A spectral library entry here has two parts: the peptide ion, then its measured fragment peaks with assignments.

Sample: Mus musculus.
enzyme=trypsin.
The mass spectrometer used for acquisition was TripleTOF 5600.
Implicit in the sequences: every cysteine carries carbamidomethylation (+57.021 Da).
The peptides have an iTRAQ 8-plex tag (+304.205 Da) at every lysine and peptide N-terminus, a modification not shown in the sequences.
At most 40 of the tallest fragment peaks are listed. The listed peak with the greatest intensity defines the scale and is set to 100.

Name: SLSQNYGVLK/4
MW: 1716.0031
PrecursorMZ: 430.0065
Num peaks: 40
129.102 16
136.076 84 imm(Y)
141.101 12
143.103 16
145.105 17
147.109 14
153.109 26
160.088 27
162.094 11
201.184 58
203.183 20
205.193 13
215.120 10
216.096 12 int SQ
216.125 12
219.195 35
221.194 12
223.203 8
226.086 10
250.120 13
261.089 11
278.115 13
305.214 13 whole tag
362.236 9
374.232 76
392.243 66 b(1)
451.319 100 y(1)
452.330 8
477.335 16 a(2)
487.318 19 b(2)-18
505.329 41 b(2)
564.400 51 y(2)
574.347 23 b(3)-18
592.361 17 b(3)
702.407 14 b(4)-18
720.415 17 b(4)
720.489 9 y(4)
816.465 8 b(5)-18
834.459 41 b(5)
1054.552 14 b(7)
Match confidence: almost certain, 99%

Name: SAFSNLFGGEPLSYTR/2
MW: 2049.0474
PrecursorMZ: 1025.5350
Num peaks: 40
141.089 31
143.104 42
145.105 31
160.086 31
175.118 30 y(1)
201.182 58
203.185 42
219.190 59
255.091 38
305.214 58 whole tag
341.141 35
374.229 39
392.243 46 b(1)
404.288 51
418.278 31
418.302 42
435.283 33 a(2)
463.280 54 b(2)
468.270 56
489.330 39
566.341 28
581.359 42
610.347 58 b(3)
719.380 36 y(6)-17
736.409 100 y(6)
809.456 32
811.406 33
924.483 39
979.493 69 y(9)
1016.561 39
1017.033 42 p-17^2+
1071.579 65 b(7)
1104.529 52
1126.542 31 y(10)
1127.571 31
1314.657 65 b(10)
1353.687 42 y(12)
1365.693 33
1440.711 31 y(13)
1441.691 31
Match confidence: highly likely, 90%

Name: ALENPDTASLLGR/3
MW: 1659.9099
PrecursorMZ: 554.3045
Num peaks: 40
110.070 12
136.076 17
141.098 29
145.115 14
147.109 18
158.093 27 y(1)-17
160.088 100
162.094 42
175.119 56 y(1)
199.071 12
201.183 21
203.185 15
213.087 19
219.193 23
229.182 26
274.186 19
288.204 21
304.228 14
305.210 17 whole tag
317.196 12
323.215 11
376.247 62 b(1)
404.279 35
418.295 45
451.312 16
458.305 13 y(4)
489.330 17 b(2)
545.342 42 y(5)
565.360 29
616.372 23 y(6)
618.378 18 b(3)
632.392 23
678.447 12
717.403 19
717.430 30 y(7)
721.419 13
732.401 20
732.427 18 b(4)
832.437 14 y(8)
929.483 12
Match confidence: highly likely, 90%

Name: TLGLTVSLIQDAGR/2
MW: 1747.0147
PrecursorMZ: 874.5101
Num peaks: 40
143.101 19
183.113 19
201.182 36
219.194 28
296.198 56
300.136 45
303.179 51 y(3)
362.238 15
371.155 25
388.249 25
406.258 27 b(1)
442.191 17
451.314 30
482.239 72
482.260 25
519.336 16 b(2)
576.356 19 b(3)
689.460 16 b(4)
831.478 15
859.478 21 y(8)
958.531 18 y(9)
987.550 24
1059.573 25 y(10)
1059.605 16
1118.601 32
1229.644 16
1229.684 65 y(12)
1342.732 24
1342.777 38 y(13)
1443.774 37
1443.811 100
1443.846 41
1443.890 17
1444.874 17
1544.828 26
1608.825 31
1730.008 22
1748.948 17
1985.992 26
2049.996 46
Match confidence: almost certain, 99%